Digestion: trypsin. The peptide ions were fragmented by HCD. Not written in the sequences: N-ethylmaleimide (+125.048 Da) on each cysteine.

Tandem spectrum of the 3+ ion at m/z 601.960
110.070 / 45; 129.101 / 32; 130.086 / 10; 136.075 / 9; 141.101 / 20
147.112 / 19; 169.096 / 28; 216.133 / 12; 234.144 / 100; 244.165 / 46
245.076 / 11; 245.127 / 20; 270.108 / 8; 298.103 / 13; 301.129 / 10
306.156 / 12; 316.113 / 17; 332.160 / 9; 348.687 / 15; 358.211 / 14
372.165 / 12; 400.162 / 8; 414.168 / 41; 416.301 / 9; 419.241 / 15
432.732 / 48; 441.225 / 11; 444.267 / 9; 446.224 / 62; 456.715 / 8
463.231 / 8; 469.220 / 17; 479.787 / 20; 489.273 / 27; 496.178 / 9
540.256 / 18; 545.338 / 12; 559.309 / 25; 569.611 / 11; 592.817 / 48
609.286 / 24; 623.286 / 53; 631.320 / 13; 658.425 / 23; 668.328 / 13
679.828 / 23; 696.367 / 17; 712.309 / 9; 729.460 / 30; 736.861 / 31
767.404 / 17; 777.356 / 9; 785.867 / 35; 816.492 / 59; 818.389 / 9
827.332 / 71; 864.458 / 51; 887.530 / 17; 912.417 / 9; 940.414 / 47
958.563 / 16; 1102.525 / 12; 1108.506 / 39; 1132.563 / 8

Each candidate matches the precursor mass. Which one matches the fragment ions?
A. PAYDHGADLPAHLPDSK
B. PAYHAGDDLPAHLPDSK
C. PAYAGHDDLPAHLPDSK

Choose B, PAYHAGDDLPAHLPDSK.

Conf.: 99%
Assigned peaks:
110.070 immonium H
129.101 y1-H2O
130.086 y1-NH3
136.075 immonium Y
141.101 a2
147.112 y1
169.096 b2
216.133 y2-H2O
234.144 y2
301.129 internal-YH
306.156 internal-PAH
332.160 b3
348.687 y6^2+
372.165 internal-AYH
414.168 b8^2+
419.241 internal-LPAH
432.732 y8^2+
441.225 a4
446.224 y4
463.231 internal-HLPD
469.220 b4
489.273 y9^2+
540.256 b5
559.309 y5
569.611 y16^3+
623.286 b12^2+
631.320 internal-PAHLPD
668.328 y13^2+
679.828 b13^2+
696.367 y6
712.309 b7
736.861 y14^2+
767.404 y7
785.867 b15^2+
818.389 y15^2+
827.332 b8
864.458 y8
912.417 a9
940.414 b9
1108.506 b11